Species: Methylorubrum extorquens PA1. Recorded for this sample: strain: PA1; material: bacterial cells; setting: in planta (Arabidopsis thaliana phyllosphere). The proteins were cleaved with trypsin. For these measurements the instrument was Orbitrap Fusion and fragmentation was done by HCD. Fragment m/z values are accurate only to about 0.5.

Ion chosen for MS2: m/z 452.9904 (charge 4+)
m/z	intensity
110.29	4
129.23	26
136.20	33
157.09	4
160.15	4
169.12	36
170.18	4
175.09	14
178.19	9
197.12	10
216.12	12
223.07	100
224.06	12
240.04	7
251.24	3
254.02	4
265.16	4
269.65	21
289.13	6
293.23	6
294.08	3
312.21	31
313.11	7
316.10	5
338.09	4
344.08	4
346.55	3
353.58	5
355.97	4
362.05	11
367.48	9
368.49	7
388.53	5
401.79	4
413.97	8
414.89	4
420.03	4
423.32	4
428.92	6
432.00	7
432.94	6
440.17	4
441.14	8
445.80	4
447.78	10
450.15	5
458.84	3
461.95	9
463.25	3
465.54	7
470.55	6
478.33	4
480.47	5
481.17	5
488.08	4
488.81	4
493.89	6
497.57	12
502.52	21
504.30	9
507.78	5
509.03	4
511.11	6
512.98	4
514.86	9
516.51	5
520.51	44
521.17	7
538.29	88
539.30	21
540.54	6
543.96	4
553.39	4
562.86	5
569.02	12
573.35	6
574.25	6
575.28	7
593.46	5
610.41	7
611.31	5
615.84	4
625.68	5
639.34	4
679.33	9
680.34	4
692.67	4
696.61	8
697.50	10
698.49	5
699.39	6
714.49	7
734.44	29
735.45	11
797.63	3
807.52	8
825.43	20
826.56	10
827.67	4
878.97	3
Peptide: SYEQRPVSKPVPEHR (confidence 0.99)
Chemical formula: C79H125N25O24
Theoretical neutral mass: 1807.9329 Da
Mass error: -0.2 ppm
Intensity explained: 41%
Cleavages seen: 6 of 14
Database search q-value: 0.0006
Organism: Methylorubrum extorquens
Residues whose order the peaks leave open: S1-Y2, E3-K9, P10-V11
Peaks accounted for: [(136.20, "imm(Y)"), (175.09, "y1"), (223.07, "a2"), (251.24, "b2"), (269.65, "y4^2+"), (312.21, "y2"), (362.05, "b3-H2O"), (441.14, "y3"), (520.51, "y13^3+"), (538.29, "y4"), (539.30, "y4 isotope"), (734.44, "y6"), (735.45, "y6 isotope")]